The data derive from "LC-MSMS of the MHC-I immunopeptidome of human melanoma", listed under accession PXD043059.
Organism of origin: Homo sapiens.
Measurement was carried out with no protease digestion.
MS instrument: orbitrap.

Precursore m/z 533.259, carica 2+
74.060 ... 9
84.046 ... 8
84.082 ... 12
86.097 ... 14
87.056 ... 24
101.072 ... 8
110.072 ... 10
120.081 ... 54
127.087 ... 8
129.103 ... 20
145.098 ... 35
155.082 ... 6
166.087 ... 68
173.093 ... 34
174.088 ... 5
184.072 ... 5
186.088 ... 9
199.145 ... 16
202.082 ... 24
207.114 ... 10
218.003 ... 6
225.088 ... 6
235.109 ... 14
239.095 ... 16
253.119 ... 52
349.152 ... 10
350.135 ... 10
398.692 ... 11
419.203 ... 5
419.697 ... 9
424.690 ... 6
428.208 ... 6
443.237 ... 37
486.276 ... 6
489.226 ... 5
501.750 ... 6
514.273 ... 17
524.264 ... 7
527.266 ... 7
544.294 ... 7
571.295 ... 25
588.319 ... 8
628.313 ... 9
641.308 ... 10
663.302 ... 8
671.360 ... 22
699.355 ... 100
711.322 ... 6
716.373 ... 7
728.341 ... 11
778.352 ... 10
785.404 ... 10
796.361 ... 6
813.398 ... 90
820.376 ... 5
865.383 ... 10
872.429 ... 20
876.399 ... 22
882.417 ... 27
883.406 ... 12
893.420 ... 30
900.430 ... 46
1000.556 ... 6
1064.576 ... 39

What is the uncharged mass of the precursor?
1064.503 Da; that is (m/z − 1.00728) times 2.

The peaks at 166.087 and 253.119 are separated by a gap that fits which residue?
Delta = 87.032; match: serine (S) (residue mass 87.032).

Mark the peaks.
74.06 imm. T, 84.05 imm. Q-NH3, 87.06 imm. N, 101.07 imm. Q, 120.08 imm. F, 145.10 a(2), 155.08 b(2)-H2O, 166.09 y(1), 173.09 b(2), 174.09 NS-CO internal, 184.07 NS-H2O internal, 186.09 GQ internal, 202.08 NS internal, 235.11 y(2)-H2O, 253.12 y(2), 349.15 y(3)-H2O, 350.14 y(3)-NH3, 398.69 b(8)-NH3 2+, 443.24 b(4), 486.28 a(5), 489.23 y(9)-NH3 2+, 514.27 b(5), 571.30 b(6), 671.36 a(7), 699.36 b(7), 785.40 a(8), 813.40 b(8), 872.43 a(9), 876.40 y(8)-NH3, 882.42 b(9)-H2O, 883.41 b(9)-NH3, 893.42 y(8), 900.43 b(9)

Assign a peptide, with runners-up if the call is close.
ATNRAGQNSF 0.99

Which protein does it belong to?
Palladin (PALLD, Q8WX93), residues 1210 to 1219.